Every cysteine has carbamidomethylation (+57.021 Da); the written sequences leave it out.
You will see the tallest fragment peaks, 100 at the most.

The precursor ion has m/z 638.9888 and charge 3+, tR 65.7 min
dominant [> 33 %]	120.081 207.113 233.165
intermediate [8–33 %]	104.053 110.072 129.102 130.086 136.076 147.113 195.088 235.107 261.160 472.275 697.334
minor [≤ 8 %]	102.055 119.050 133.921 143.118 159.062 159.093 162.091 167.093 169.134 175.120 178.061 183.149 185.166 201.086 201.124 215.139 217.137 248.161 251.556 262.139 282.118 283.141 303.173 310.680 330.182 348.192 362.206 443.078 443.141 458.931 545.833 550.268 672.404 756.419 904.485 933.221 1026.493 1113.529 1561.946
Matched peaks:
102.055 → Imm-E
104.053 → Imm-M
110.072 → Imm-H
120.081 → Imm-F
129.102 → y1-H2O
130.086 → y1-NH3
147.113 → y1
167.093 → internal GH-CO
195.088 → internal GH
201.124 → internal SL
207.113 → a2
233.165 → internal FL-CO
235.107 → b2
248.161 → y2
261.160 → internal FL
282.118 → internal GHS
330.182 → b3-H2O
348.192 → b3
362.206 → y3
550.268 → y5
697.334 → y6
1026.493 → y9
1113.529 → y10
Rank 1: SFLFIGHSESLFGMNTK
Chance of being right: 99%
Error: +5.2 ppm
Share of listed intensity explained: 76%
Bonds covered: 9 of 16
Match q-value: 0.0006
Observed mass: 1913.945 Da
Order not shown by the fragments: S1-F2, F4-H7, E9-L11, G13-M14

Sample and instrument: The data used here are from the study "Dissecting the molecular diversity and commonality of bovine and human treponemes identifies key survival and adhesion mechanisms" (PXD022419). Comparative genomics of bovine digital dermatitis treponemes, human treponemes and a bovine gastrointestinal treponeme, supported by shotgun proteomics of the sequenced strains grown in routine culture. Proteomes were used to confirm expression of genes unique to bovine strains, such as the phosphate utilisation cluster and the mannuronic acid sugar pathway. Sample conditions: material: cell pellet. The protease used was trypsin. Instrument | Q Exactive.